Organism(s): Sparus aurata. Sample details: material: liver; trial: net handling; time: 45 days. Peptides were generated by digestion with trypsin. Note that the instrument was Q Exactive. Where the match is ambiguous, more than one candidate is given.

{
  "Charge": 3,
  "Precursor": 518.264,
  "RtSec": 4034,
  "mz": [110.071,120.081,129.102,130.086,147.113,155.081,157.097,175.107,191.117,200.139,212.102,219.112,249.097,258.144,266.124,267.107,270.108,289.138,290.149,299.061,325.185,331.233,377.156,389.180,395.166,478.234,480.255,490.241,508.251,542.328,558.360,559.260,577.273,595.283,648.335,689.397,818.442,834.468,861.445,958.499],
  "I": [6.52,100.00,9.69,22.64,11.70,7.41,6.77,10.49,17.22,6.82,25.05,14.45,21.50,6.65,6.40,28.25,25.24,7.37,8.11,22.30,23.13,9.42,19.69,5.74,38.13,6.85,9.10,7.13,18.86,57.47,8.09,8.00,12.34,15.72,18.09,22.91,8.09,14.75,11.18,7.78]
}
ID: EHQISPGDFPNLAK [0.99]
Mods: none | Chemical formula: C69H105N19O22 | Matched intensity: 77% | Bond coverage: 9 of 13 | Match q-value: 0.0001 | Protein: EH domain-containing protein 1 (EHD1, A0A671WGY5) | Residues: 340-353 | Protein's organism: Sparus aurata | Measured neutral mass: 1551.770 Da
Assignments: y(1) 147.11, y(3) 331.23, y(5) 542.33, y(6) 689.40, y(8) 861.45, y(9) 958.50, b(2) 267.11, b(3) 395.17, b(4) 508.25, b(5) 595.28, y(1)-H2O 129.10, y(1)-NH3 130.09, y(2)-H2O 200.14, b(2)-H2O 249.10, b(3)-H2O 377.16, b(4)-H2O 490.24, b(5)-H2O 577.27, b(5)-H2O 2+ 289.14, a(4) 480.26, int PG 155.08, int PN 212.10, int HQ 266.12, int PGD 270.11, int PNL 325.19, immonium H 110.07, immonium F 120.08
Likely interfering peptide: FAAVGIMAEK, 2+, precursor 518.78. Ions: b(2) 219.11, b(3) 290.15, y(4) 478.23, y(6) 648.34, y(8) 818.44